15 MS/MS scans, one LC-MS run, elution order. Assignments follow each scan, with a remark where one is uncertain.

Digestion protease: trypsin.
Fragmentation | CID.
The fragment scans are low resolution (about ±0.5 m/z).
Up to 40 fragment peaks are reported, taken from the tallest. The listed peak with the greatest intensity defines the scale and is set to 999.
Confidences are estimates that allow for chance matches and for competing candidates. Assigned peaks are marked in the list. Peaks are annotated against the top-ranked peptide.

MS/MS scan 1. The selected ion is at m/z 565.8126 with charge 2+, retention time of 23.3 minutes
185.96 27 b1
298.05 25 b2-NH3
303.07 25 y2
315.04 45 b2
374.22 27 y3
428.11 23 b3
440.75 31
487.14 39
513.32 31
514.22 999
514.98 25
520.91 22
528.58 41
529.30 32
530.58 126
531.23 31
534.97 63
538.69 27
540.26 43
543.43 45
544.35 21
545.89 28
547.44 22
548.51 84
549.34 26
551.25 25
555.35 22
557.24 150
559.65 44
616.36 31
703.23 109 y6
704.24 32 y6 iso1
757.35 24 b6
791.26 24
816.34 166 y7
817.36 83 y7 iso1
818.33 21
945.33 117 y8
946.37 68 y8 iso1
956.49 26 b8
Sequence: [Carbamidomethyl]-KELSEIAQR - 80%; K[Carbamidomethyl]ELSEIAQR - 10%
Same sequence; the site is what is uncertain.
Observed mass: 1129.611 Da

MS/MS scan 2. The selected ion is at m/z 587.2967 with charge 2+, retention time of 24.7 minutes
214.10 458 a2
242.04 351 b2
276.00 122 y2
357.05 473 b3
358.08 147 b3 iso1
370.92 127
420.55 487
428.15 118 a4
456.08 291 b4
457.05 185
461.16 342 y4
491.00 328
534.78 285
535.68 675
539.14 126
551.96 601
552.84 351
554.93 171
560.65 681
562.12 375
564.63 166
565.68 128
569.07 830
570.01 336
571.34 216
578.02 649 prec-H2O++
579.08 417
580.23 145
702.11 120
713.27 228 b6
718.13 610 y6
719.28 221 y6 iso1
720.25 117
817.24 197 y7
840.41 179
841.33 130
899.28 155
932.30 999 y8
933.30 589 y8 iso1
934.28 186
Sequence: [Carbamidomethyl]-AIDVEQGQTR - 45%
Observed mass: 1172.579 Da

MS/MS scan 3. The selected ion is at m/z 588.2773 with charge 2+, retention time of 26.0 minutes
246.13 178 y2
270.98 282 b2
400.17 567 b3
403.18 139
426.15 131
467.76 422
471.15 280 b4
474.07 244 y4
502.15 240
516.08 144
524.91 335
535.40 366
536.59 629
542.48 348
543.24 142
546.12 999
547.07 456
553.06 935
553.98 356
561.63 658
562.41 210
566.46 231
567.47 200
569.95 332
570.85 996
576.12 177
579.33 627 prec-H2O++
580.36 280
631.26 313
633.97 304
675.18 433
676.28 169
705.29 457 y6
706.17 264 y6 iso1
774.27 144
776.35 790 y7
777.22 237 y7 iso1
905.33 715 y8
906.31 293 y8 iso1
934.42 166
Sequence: [Carbamidomethyl]-VNEAAC[Carbamidomethyl]DIAR - 65%
Observed mass: 1174.540 Da

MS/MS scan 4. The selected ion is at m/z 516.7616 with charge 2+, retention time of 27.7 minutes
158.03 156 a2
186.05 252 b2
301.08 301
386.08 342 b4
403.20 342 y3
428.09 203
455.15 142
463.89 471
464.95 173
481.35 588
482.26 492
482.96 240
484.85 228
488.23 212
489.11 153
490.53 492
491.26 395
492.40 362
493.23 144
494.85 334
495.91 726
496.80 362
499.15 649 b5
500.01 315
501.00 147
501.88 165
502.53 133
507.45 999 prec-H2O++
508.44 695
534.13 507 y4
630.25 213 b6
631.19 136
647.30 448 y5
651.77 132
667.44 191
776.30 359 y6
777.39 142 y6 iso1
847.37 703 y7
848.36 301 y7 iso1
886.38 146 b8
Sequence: [Carbamidomethyl]-GAAELMQQK - 35%
Observed mass: 1031.509 Da

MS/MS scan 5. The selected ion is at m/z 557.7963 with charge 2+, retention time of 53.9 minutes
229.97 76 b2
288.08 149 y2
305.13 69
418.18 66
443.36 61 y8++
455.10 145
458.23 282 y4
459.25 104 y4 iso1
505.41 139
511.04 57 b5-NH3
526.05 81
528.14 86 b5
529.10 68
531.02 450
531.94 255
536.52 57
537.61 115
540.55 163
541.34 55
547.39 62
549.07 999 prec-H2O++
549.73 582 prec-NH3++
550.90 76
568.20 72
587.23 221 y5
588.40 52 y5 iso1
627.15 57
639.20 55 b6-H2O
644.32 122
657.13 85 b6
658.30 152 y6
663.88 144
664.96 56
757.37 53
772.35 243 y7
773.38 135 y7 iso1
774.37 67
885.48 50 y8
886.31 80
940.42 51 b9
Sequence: [Carbamidomethyl]-DGLNAEGLLR - 55%; D[Carbamidomethyl]GLNAEGLLR - 15%
Same sequence; the site is what is uncertain.
Observed mass: 1113.578 Da

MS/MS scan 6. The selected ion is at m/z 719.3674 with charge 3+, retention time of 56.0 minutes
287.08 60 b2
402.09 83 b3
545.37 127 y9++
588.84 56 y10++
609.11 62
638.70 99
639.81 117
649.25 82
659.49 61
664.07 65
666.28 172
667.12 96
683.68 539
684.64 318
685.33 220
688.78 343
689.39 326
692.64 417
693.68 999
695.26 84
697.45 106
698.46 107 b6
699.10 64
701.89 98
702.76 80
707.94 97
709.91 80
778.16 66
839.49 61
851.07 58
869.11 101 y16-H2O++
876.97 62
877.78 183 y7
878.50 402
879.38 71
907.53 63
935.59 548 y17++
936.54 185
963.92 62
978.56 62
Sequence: [Carbamidomethyl]-TQDPAKAPNSPDVLEIEFK - 40%
Observed mass: 2155.080 Da

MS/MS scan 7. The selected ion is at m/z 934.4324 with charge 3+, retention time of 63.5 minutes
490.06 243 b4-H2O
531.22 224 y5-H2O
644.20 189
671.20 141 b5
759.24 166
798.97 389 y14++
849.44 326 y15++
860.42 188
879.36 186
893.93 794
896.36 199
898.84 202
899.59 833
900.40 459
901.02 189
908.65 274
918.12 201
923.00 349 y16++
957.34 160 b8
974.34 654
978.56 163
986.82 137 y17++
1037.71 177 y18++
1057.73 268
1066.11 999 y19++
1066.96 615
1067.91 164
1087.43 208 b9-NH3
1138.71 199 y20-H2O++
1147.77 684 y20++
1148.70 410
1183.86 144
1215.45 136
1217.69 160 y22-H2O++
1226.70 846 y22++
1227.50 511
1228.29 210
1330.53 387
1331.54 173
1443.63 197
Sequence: [Carbamidomethyl]-YESAYGTQFTPC[Carbamidomethyl]QLLLDHANNSSK - 35%
Observed mass: 2800.275 Da

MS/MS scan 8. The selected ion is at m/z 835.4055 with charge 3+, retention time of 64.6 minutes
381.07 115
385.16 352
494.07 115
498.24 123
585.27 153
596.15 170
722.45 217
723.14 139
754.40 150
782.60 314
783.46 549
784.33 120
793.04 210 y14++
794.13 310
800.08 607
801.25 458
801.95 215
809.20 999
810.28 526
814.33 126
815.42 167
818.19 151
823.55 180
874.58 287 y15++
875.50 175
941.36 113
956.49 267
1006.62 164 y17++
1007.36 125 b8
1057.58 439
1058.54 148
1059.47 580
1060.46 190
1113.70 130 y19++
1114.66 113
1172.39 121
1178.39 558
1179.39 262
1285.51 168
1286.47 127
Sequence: DYLTTYYSFHSGPVAEQE[Carbamidomethyl]IVK - 15%; DYLTTYYSFHSGPVAE[Carbamidomethyl]QEIVK - 15%; DYLTTYYSFH[Carbamidomethyl]SGPVAEQEIVK - 5%
Same sequence; the site is what is uncertain.
Observed mass: 2503.195 Da

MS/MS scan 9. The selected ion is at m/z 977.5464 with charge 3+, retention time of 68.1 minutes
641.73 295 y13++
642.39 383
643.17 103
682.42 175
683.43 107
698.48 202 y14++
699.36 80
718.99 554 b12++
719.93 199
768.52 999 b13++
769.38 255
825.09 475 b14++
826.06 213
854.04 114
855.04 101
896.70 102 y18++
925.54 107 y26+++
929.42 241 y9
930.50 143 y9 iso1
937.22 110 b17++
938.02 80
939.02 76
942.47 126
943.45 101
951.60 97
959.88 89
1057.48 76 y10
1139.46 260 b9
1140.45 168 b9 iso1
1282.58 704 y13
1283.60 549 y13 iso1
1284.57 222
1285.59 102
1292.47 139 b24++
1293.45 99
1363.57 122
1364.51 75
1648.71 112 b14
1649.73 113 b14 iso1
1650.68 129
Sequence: [Carbamidomethyl]-VLVQVREEEPEAVLPGAQPTLISAISK - 30%
Observed mass: 2929.617 Da

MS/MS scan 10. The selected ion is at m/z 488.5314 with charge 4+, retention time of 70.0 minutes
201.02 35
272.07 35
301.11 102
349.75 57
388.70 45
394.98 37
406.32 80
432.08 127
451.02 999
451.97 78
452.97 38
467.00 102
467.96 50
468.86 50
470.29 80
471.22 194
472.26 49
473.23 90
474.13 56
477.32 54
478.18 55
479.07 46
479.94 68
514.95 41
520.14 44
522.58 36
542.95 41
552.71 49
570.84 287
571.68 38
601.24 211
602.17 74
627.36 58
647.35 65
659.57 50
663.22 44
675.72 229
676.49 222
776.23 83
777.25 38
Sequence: unidentified
Observed mass: 1950.096 Da

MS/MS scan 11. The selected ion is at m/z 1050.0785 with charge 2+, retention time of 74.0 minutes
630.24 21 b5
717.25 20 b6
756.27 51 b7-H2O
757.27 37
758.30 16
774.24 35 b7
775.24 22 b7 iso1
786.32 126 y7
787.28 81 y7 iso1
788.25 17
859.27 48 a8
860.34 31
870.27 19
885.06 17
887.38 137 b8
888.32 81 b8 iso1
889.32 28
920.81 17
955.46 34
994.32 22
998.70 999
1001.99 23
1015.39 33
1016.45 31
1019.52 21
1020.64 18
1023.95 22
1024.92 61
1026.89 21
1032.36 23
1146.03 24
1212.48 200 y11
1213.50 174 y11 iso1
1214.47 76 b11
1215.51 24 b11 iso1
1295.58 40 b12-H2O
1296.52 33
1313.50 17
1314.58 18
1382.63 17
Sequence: [Carbamidomethyl]-IAQFLSGIPETVPLSTVNR - 35%
Observed mass: 2098.142 Da

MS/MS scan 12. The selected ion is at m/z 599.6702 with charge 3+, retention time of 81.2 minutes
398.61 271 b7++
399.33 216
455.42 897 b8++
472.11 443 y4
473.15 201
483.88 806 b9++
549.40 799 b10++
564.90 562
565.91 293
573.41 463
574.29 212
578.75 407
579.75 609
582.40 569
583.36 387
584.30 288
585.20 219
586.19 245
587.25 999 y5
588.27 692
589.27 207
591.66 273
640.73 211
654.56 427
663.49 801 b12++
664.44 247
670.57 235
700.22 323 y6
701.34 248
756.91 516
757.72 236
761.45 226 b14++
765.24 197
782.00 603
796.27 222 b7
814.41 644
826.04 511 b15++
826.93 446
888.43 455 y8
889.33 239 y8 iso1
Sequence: [Carbamidomethyl]-GRDLAILLGMLDPVEK - 55%; GRD[Carbamidomethyl]LAILLGMLDPVEK - 5%
Same sequence; the site is what is uncertain.
Observed mass: 1795.989 Da

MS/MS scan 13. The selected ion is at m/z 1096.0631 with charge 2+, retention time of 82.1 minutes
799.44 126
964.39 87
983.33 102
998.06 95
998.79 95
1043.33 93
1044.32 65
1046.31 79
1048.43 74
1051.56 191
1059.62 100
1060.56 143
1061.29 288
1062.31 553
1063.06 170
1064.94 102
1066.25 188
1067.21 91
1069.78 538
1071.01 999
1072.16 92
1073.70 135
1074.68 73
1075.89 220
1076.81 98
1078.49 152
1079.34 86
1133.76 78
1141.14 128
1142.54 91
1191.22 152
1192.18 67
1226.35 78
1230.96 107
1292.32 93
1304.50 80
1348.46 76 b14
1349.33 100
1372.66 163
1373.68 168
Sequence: [Carbamidomethyl]-YAVGSAC[Carbamidomethyl]IGGGQGIALIIQNTA - 30%
Observed mass: 2190.112 Da

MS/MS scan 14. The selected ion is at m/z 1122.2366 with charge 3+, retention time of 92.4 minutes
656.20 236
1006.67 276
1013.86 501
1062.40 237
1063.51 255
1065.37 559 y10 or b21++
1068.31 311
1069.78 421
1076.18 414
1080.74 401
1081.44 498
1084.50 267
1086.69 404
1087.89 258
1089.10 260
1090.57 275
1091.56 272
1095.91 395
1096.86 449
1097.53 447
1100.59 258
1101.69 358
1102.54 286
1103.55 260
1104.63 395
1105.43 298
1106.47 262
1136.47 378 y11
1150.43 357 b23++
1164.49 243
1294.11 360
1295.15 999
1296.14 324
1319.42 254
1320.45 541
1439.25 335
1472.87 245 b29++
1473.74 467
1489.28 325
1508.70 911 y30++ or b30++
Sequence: NHPVPILAMVNGLATAAGC[Carbamidomethyl]QLVASC[Carbamidomethyl]DIAVASDK isolated at M+1 - 55%
Observed mass: 3363.688 Da (M+1 peak)

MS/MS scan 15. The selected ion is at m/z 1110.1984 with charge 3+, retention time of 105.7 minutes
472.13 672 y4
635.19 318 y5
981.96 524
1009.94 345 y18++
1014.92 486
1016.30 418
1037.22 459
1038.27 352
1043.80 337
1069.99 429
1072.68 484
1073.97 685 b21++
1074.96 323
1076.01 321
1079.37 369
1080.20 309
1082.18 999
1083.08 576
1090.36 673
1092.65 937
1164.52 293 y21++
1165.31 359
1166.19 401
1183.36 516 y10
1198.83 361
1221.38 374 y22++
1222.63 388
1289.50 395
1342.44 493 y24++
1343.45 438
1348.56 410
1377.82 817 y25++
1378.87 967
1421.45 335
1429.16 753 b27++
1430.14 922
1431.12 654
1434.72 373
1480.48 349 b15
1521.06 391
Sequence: AFAGDIANQLATDAVQIFGGYGFNTEYPVEK with a sodium ion in place of a proton (+21.982 Da) (unlocalised) - 40%
Observed mass: 3327.573 Da